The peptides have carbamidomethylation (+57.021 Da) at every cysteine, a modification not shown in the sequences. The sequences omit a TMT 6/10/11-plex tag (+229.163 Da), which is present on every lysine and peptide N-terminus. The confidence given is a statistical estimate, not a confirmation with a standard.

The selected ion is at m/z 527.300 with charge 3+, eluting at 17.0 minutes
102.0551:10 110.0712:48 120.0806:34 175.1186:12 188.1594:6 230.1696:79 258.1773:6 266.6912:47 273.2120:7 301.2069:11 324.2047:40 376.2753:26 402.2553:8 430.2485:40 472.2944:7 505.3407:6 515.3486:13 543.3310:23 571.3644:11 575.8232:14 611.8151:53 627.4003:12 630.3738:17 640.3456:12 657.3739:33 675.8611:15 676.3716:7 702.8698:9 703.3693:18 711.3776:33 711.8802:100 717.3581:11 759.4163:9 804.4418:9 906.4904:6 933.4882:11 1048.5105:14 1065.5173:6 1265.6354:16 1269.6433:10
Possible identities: {"AEINFEDRK": "99%"}
Modifications: only the fixed ones | Formula: C64[13C]8H116N16[15N]2O21 | Intensity explained: 53% | From protein: CgABP260 (Q90WF0) | Protein positions: 2292-2300 | Species: Gallus gallus | Observed mass: 1578.878 Da
Fragment assignments: imm E at 102.0551; imm F at 120.0806; whole tag at 230.1696; y2-NH3++ at 258.1773; y2++ at 266.6912; a1 at 273.2120; b1 at 301.2069; y3++ at 324.2047; y1 at 376.2753; a2 at 402.2553; b2 at 430.2485; b3 at 543.3310; y7++ at 575.8232; y3-NH3 at 630.3738; y8++ at 640.3456; b4 at 657.3739; y4-NH3 at 759.4163; b5 at 804.4418; y5-NH3 at 906.4904; b6 at 933.4882; b7 at 1048.5105

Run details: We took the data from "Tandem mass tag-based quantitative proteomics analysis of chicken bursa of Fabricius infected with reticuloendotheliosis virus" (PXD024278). In terms of species, the sample is from Gallus gallus. Conditions of this sample: strain: specific-pathogen-free chicken; material: bursa of Fabricius; fraction: 8. Peptides were generated by digestion with trypsin. How were the spectra acquired? On Q Exactive Plus, using HCD.